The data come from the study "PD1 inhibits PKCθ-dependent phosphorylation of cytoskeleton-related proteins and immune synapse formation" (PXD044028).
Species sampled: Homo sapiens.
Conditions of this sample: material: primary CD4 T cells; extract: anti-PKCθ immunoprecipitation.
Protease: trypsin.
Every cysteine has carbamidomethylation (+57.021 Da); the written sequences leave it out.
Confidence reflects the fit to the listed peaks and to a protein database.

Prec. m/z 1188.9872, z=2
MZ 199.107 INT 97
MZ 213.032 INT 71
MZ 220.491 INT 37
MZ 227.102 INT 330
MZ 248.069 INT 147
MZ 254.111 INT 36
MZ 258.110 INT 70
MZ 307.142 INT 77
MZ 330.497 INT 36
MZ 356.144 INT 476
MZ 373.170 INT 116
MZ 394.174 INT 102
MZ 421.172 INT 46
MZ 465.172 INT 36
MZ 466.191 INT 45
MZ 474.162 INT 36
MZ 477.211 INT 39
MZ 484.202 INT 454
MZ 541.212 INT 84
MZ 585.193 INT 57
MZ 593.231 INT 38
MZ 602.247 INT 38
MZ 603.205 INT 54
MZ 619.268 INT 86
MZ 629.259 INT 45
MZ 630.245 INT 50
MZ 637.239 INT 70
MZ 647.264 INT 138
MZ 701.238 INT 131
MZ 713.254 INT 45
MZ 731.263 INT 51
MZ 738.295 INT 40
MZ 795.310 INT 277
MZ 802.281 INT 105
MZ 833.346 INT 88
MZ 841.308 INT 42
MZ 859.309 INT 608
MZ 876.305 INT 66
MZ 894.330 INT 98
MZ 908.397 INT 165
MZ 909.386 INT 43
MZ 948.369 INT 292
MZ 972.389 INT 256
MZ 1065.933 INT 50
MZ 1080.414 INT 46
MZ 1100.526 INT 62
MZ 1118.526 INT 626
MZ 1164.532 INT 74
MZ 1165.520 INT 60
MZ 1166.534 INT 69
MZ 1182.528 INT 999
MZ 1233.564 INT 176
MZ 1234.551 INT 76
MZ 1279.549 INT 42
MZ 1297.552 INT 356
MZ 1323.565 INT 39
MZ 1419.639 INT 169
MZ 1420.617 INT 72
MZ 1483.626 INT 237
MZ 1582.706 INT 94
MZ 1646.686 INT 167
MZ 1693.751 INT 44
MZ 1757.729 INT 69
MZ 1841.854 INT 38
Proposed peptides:
1. SCPEEQYWDPLLGTCM[Oxidation]SCK (prob. 99%)
Chemical formula: C99H149N25O35S4; Mass error: +2.8 ppm; Backbone bonds with an ion: 14 of 18; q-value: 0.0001; Protein's organism: Homo sapiens; Order not fixed by the main ion series: S1-C2, P3-E4, P10-L11, C18-K19
Fragment assignments: 1182.528 = y10 | 1118.526 = y10-CH4SO | 859.309 = y7 | 356.144 = internal-PEE | 484.202 = internal-PEEQ | 1297.552 = y11 | 227.102 = internal-PE | 795.310 = y7-CH4SO | 972.389 = y8 | 1483.626 = y12 | 1419.639 = y12-CH4SO | 1646.686 = y13 | 908.397 = y8-CH4SO | 248.069 = b2 | 647.264 = internal-PEEQY | 701.238 = y5 | 802.281 = y6 | 394.174 = y3 | 894.330 = b7 | 199.107 = internal-PE-CO | 833.346 = internal-PEEQYW | 541.212 = y4 | 307.142 = y2 | 637.239 = y5-CH4SO | 258.110 = internal-EQ | 1757.729 = y14-NH3 | 585.193 = b5-H2O | 603.205 = b5 | 731.263 = b6 | 421.172 = internal-EQY | 713.254 = b6-H2O | 1279.549 = y11-H2O | 477.211 = y4-CH4SO | 593.231 = internal-QYWD | 474.162 = b4 | 465.172 = internal-YWD